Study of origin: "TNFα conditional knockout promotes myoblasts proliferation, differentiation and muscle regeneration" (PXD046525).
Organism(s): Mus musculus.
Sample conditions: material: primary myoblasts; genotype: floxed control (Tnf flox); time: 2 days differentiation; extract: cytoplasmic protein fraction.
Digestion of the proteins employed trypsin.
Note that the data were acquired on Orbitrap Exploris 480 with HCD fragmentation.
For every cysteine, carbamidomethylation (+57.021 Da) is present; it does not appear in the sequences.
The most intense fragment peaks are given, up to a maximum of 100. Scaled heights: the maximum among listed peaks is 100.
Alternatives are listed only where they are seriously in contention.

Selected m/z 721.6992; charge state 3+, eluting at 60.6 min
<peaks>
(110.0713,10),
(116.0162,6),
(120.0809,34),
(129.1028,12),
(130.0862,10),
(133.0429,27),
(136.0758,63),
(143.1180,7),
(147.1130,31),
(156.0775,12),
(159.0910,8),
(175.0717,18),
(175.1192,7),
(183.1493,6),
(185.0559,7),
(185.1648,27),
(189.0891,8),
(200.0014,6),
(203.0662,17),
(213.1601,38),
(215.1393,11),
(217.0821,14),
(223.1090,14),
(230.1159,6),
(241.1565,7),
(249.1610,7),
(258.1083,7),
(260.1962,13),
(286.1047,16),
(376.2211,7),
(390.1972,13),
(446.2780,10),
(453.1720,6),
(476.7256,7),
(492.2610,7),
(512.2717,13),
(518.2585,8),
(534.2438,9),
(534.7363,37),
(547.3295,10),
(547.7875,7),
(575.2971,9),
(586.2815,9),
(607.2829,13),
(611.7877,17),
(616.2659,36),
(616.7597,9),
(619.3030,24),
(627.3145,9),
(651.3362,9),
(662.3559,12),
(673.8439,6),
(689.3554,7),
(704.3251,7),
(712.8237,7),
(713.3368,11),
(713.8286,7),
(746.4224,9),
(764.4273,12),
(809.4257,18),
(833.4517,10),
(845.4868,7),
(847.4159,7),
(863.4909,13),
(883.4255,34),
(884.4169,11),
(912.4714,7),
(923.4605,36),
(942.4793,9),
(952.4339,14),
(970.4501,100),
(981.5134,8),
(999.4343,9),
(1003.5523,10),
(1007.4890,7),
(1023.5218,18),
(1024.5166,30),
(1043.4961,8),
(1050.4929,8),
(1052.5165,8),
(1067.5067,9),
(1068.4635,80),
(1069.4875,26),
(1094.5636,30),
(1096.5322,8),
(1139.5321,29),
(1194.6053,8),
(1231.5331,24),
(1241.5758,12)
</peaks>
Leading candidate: EIGTHILVCAVSYTTQGGEK
Match confidence: 99%
Elemental formula: C93H151N25O32S | Calculated mass: 2162.0678 Da | Error: +3.7 ppm | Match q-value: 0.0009 | Protein's organism: Mus musculus | Precursor neutral mass: 2162.076 Da | Residues whose order the peaks leave open: E1-I6, Y13-T14, G17-E19
Fragment matches: H immonium 110.0713, y1-H2O 129.1028, y1-NH3 130.0862, C(cam) immonium 133.0429, Y immonium 136.0758, y1 147.1130, a2 215.1393, y4 390.1972, y9-H2O++ 476.7256, b9++ 512.2717, y5 518.2585, b10++ 547.7875, y6 619.3030, b6 651.3362, b7-H2O 746.4224, b7 764.4273, b8-H2O 845.4868, b8 863.4909, y8 883.4255, y17-H2O++ 923.4605, y9-H2O 952.4339, y9 970.4501, b9 1023.5218, b10 1094.5636